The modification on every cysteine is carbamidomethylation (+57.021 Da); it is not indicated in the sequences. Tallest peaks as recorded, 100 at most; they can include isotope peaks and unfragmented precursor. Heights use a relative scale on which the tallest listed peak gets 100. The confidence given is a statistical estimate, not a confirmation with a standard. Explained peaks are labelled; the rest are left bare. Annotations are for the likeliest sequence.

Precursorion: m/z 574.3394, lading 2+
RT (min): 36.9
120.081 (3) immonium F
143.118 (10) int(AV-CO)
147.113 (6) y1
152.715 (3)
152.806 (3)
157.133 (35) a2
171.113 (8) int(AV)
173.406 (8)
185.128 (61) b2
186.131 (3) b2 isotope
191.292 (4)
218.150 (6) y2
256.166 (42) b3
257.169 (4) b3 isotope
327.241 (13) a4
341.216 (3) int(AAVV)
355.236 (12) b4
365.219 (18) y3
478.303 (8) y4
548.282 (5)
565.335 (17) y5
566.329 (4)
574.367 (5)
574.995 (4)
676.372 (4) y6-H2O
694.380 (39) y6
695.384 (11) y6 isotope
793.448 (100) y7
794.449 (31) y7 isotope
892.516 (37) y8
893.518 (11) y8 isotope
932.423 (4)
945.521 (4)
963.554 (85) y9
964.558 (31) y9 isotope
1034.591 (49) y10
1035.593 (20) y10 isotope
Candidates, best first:
* IAAVVESIFAK, probability 99%
Modified residues: none | Precursor mass error: -0.5 ppm | Intensity explained: 94% | Cleavages seen: 10 of 10 | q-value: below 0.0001 | Species: Ferrimicrobium acidiphilum

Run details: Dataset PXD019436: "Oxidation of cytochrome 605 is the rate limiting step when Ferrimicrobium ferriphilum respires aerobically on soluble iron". The sample material stems from Ferrimicrobium acidiphilum DSM 19497. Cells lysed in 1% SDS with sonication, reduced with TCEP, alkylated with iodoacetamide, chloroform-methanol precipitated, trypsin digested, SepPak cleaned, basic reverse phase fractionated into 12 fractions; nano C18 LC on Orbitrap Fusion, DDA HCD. Sample details: strain: DSM 19497; material: cells. For digestion, trypsin was used. Fragmentation: HCD; instrument: Orbitrap Fusion.